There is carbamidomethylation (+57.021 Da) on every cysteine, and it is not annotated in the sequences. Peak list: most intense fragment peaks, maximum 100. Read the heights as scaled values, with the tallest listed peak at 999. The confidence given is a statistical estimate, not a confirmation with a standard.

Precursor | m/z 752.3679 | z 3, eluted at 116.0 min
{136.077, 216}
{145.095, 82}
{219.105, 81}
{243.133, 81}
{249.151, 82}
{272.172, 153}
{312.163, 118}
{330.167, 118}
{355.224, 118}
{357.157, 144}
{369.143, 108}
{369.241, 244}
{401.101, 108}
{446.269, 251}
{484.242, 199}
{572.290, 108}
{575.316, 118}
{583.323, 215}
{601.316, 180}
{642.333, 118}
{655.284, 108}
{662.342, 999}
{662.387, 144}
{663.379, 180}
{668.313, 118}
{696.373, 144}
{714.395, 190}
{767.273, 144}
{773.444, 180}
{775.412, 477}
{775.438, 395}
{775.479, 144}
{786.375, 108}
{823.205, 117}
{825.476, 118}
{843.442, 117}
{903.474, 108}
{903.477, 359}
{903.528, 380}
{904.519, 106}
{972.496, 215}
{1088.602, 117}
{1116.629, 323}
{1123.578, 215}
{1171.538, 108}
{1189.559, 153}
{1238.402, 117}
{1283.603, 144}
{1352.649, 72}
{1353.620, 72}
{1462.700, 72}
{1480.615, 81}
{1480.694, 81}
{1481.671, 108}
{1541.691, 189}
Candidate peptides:
1. TAVTEVLEECGYQISEASLR (prob. 0.99)
Modifications: only the fixed ones
Molecular formula: C95H155N25O36S
Mass error: +1.4 ppm
Share of listed intensity explained: 45%
Cleavages seen: 11 of 19
Organism: Fasciola hepatica
Neutral mass: 2254.082 Da
Identified fragments: 662.342 y6, 775.438 y7, 903.477 y8, 446.269 y4, 136.077 imm Y, 972.496 b9, 1123.578 y10, 484.242 b5-H2O, 714.395 b7, 1541.691 y13, 601.316 b6, 1189.559 b11, 1283.603 y11, 575.316 y5, 330.167 internal-VTE, 843.442 b8, 1171.538 b11-H2O, 145.095 a2, 243.133 internal-LE

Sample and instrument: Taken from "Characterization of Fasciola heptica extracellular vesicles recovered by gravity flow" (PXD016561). organism=Fasciola hepatica. Experimental condition: material: extracellular vesicles from excretory-secretory products; time: adult stage, 5 h culture; extract: gravity flow dialysis isolation. The protease here was trypsin.